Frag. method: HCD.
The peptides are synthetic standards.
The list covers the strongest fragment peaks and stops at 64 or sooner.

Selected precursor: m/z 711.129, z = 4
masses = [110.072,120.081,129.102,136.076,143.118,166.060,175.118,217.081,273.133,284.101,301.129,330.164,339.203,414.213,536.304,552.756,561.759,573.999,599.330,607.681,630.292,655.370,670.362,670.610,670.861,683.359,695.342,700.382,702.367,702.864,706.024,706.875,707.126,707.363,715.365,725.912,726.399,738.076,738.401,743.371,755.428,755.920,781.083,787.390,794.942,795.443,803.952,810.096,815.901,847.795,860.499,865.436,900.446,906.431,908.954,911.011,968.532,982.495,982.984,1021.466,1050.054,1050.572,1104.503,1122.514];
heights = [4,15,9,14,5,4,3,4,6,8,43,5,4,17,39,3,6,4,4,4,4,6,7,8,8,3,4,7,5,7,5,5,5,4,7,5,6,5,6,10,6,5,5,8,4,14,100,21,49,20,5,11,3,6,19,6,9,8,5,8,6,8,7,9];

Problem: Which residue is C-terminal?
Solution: Residue: arginine (R).

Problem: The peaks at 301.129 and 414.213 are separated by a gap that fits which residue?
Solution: The gap amounts to 113.084; the matching residue is leucine or isoleucine (L/I) at residue mass 113.084.

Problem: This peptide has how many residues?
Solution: A total of 24 residues.

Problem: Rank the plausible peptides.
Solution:
#1 YHISELYDTLPSILC[+57.0215]QPGRPRGLR - 99%

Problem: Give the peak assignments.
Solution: y1 (175.118); y11++ (655.370); y13++ (755.428); y14++ (803.952); y14+++ (536.304); y15++ (860.499); y15+++ (573.999); y16++ (911.011); y16+++ (607.681); y17++ (968.532); y18++ (1050.054); y18+++ (700.382); y19+++ (738.076); y20+++ (781.083); y21+++ (810.096); y22+++ (847.795); y23++++ (670.362); b2 (301.129); b3 (414.213); b5 (630.292); b6 (743.371); b7 (906.431); b8 (1021.466); b9 (1122.514); b9++ (561.759); y14-H2O++ (794.942); y14-NH3++ (795.443); b9-H2O (1104.503); b9-H2O++ (552.756); a2 (273.133); p-NH3++++ (706.875); int. SE (217.081); int. ISE (330.164); imm(H) (110.072); imm(Y) (136.076); y23++++ M+1 (670.610); y23++++ M+2 (670.861); p-NH3++++ M+1 (707.126)